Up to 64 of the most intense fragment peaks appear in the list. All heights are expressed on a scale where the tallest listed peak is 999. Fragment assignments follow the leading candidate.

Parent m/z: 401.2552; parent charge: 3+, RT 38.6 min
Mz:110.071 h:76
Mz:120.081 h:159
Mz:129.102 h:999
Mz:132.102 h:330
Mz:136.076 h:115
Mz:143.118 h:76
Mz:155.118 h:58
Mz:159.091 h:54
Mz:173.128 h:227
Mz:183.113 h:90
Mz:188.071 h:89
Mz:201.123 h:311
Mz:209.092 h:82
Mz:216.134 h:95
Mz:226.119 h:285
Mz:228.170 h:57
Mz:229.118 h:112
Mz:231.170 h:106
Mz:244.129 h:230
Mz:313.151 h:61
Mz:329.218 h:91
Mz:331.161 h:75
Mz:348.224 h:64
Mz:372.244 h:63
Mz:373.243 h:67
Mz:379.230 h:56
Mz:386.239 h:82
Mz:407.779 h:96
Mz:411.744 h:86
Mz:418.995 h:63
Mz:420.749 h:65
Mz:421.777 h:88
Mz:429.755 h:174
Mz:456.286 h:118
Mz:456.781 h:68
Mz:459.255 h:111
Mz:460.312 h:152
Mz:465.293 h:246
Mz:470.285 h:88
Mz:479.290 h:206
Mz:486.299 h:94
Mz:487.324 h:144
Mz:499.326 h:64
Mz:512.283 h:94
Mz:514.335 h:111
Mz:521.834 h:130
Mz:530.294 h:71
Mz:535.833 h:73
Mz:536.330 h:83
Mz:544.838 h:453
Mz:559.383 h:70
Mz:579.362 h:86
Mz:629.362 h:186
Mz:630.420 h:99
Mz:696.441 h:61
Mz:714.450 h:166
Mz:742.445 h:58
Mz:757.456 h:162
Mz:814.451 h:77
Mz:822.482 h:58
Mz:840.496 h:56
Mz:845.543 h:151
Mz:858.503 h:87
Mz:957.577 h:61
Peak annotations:
m/z 132.102: y1+
m/z 201.123: a2+
m/z 229.118: b2+
m/z 231.170: y2+
m/z 313.151: int(DKS-H2O)
m/z 329.218: a3+
m/z 331.161: int(DKS)
m/z 386.239: int(SKAV)
m/z 459.255: int(DKSK)
m/z 460.312: y4+
m/z 486.299: b9++
m/z 487.324: y9++
m/z 535.833: b10++
m/z 536.330: y10-NH3++
m/z 544.838: y10++
m/z 559.383: y5+
m/z 630.420: y6+
m/z 714.450: a7+
m/z 742.445: b7+
m/z 845.543: y8+
Best hit: IDKSKAVKTVL, probability 0.99
Chemical formula: C54H100N14O16
Calculated mass: 1200.7442 Da
Precursor mass error: -0.3 ppm
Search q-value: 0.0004
Organism: Homo sapiens
Order not fixed by the main ion series: S4-K5, K8-T9

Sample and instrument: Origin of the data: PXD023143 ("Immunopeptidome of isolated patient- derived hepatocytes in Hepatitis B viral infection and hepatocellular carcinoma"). Species of origin: Homo sapiens. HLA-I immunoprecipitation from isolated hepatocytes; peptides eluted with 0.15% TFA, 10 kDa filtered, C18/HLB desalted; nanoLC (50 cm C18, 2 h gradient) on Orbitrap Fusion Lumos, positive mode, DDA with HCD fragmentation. Conditions of this sample: extract: HLA-I bound peptides (immunoprecipitation). These peptides were analyzed without prior protease digestion. Mass spectrometer Orbitrap Fusion Lumos, fragmentation HCD.